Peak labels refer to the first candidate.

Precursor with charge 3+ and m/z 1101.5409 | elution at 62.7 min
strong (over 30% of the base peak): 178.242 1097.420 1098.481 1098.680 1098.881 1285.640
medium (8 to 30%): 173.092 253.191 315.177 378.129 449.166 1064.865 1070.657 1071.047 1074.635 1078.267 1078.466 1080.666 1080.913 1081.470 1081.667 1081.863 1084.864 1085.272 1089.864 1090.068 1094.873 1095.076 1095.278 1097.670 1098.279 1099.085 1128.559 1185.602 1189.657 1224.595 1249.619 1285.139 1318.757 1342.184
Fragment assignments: 1074.635 = y9, 1189.657 = y10 +D, 1071.047 = y18^2, 1128.559 = y19^2 +D, 1249.619 = y21^2 +EL, 1285.139 = y22^2 +A, 173.092 = b2 +TA
Rank 1: TAFDDAIAELDTLN[+0.9840]EDSYKDSTLIMQLLR (likely)

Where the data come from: This one is from Homo sapiens. Sample conditions: material: post mortem brain cortex. The digest was prepared with trypsin. Recorded with HCD fragmentation (instrument: Orbitrap Fusion Lumos).